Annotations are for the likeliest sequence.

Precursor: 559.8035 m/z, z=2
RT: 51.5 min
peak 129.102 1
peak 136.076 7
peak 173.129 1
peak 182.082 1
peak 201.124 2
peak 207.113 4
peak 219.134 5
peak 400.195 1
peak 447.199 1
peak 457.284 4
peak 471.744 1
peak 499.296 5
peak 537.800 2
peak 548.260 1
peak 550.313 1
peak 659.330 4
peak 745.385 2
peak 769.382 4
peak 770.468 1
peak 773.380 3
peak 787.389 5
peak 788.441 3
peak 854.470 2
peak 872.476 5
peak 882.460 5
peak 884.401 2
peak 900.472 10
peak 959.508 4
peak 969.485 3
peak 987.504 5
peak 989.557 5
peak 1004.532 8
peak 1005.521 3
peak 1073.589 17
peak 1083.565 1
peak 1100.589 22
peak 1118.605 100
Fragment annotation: {"y2 +SL": 219.134, "y8": 989.557, "b3 +ENR": 400.195, "b5 +MK": 659.330, "b6 +Q": 787.389, "b7 +L": 900.472, "b8 +S": 987.504, "y2-H2O": 201.124, "b6-H2O": 769.382, "b7-H2O": 882.460, "b8-H2O": 969.485, "a7": 872.476, "a8": 959.508, "precursor": 1118.605}
Proposed peptide: ENRMKQLSL
Conf.: very strong
Modified residues: none | Calculated mass: 1117.5914 Da | Precursor error: +1.0 ppm | Source protein: SH3 domain-binding protein 5 (SH3BP5, O60239) | Location: 428-436 | Taxon: Homo sapiens | Measured neutral mass: 1117.592 Da

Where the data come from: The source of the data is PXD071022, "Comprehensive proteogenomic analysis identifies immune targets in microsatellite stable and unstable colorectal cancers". Taxon: Homo sapiens. Recorded for this sample: material: primary tumor tissue (colon); clinical group: colorectal adenocarcinoma; extract: HLA class I peptides (W6/32 immunoprecipitation). Keep in mind that nobody digested this sample with a protease before measuring it. The peptides were measured on Orbitrap Ascend.